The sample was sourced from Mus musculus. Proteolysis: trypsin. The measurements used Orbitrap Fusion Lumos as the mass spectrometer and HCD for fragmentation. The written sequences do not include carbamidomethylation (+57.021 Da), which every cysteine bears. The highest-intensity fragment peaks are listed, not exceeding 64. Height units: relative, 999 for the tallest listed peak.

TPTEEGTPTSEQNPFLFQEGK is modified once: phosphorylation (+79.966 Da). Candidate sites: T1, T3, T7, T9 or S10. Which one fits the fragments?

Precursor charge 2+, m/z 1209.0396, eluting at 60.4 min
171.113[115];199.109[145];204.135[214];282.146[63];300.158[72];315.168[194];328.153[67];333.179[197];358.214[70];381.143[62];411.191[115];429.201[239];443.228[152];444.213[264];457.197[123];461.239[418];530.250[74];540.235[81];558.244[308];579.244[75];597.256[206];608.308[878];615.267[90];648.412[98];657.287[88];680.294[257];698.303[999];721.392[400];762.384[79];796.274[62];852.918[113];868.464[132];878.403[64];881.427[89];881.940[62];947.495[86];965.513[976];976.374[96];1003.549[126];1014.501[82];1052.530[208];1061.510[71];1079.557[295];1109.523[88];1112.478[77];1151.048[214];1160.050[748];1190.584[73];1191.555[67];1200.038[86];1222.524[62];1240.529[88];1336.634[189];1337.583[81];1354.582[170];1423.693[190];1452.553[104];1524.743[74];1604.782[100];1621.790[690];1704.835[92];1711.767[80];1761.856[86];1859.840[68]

The modification sits at T7, so the peptide is TPTEEGT[Phospho]PTSEQNPFLFQEGK. A modification at T7 accounts for b7+ at 796.274, y13+ at 1524.743 and y14+ at 1621.790, whereas one at T9 does not. Compatible with y12+ at 1423.693, y13+ at 1524.743 and y14+ at 1621.790: T7. Not compatible: S10. A modification at T7 accounts for b4+ at 429.201, b5+ at 558.244 and b6+ at 615.267, whereas one at T3 does not.

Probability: 99%
Assignments: 204.135 -> y2+ | 333.179 -> y3+ | 461.239 -> y4+ | 608.308 -> y5+ | 721.392 -> y6+ | 868.464 -> y7+ | 965.513 -> y8+ | 1079.557 -> y9+ | 1423.693 -> y12+ | 1524.743 -> y13+ | 1621.790 -> y14+ | 1859.840 -> y16+ | 199.109 -> b2+ | 300.158 -> b3+ | 429.201 -> b4+ | 558.244 -> b5+ | 615.267 -> b6+ | 796.274 -> b7+ | 1452.553 -> b13+ | 315.168 -> y3-H2O+ | 443.228 -> y4-H2O+ | 444.213 -> y4-NH3+ | 947.495 -> y8-H2O+ | 1190.584 -> y10-NH3+ | 1604.782 -> y14-NH3+ | 1704.835 -> y15-H3PO4+ | 852.918 -> y15-H3PO4++ | 1761.856 -> y16-H3PO4+ | 881.427 -> y16-H3PO4++ | 1109.523 -> y20-H3PO4++ | 282.146 -> b3-H2O+ | 411.191 -> b4-H2O+ | 540.235 -> b5-H2O+ | 597.256 -> b6-H2O+ | 698.303 -> b7-H3PO4+ | 976.374 -> b9-H2O+ | 1112.478 -> b11-H3PO4+ | 1240.529 -> b12-H3PO4+ | 1354.582 -> b13-H3PO4+ | 171.113 -> a2+ | 530.250 -> a5+ | 1160.050 -> precursor-H3PO4++ | 1200.038 -> precursor-H2O++ | 328.153 -> int PTE | 358.214 -> int PFL | 457.197 -> int PTEE | 657.287 -> int PTSEQN | 762.384 -> int PFLFQE